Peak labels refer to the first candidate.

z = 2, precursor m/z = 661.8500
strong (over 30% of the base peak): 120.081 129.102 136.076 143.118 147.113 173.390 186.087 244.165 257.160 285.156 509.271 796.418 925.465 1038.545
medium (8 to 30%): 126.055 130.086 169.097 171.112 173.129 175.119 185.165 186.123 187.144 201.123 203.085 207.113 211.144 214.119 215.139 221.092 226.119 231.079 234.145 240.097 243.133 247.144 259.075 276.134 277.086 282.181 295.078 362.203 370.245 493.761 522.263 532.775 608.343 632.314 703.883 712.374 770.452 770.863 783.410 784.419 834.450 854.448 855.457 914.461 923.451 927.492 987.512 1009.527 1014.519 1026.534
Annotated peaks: y1 +K (147.113) | y2 +S (234.145) | y3 +Q (362.203) | y4 +F (509.271) | y5 +V (608.343) | y7 +ST (796.418) | y8 +E (925.465) | y9 +L (1038.545) | b3 +AGG (186.087) | b4 +V (285.156) | y1-H2O (129.102) | y1-NH3 (130.086) | a4 (257.160) | GGV internal (214.119) | F immonium (120.081)
Ranking:
- AGGVLESTVFQSK, 99%
Elemental formula: C58H95N15O20
Theoretical neutral mass: 1321.6878 Da
Precursor error: -1.8 ppm
Intensity explained: 41%
Bond coverage: 9 of 12
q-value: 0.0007
Neutral mass: 1321.685 Da

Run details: Sample conditions: organism: human gut microbiota; material: fecal microbes (stool). Protein cleavage by trypsin. The instrument in this experiment was Orbitrap Fusion; ions were fragmented by HCD.